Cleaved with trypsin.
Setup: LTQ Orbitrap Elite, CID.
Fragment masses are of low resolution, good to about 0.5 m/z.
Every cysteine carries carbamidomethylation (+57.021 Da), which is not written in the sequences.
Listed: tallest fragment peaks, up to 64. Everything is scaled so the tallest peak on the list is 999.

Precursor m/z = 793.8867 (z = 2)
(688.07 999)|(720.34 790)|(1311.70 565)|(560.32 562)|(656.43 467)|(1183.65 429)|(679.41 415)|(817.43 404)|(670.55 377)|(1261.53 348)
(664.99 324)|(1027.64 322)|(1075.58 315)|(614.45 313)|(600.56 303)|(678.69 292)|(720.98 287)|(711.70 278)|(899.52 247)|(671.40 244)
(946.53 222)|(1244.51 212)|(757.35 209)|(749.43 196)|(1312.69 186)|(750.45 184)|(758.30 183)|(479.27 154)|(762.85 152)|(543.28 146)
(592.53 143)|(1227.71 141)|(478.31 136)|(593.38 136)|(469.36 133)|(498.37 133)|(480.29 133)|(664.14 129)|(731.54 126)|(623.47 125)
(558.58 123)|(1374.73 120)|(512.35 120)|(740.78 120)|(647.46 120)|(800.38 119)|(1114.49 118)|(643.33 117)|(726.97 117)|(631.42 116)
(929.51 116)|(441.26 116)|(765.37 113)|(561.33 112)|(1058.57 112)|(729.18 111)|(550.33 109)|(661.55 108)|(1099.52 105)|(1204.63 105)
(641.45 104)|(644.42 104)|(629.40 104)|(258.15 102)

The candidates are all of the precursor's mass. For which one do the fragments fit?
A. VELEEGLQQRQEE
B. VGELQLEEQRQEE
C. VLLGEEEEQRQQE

(C)

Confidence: confident
Fragment annotation: 688.07 y11^2; 720.34 b12^2; 1311.70 b11; 560.32 y4; 656.43 b11^2; 1183.65 b10; 817.43 y6; 1261.53 y10; 1027.64 b9; 1075.58 y8; 899.52 b8; 946.53 y7; 1244.51 y10-17; 1312.69 b11 iso1; 543.28 y4-17; 592.53 b10^2; 623.47 b6-18; 1374.73 y11; 512.35 b5; 800.38 y6-17; 631.42 y10^2; 561.33 y4 iso1; 1204.63 y9; 641.45 b6; 258.15 y2-18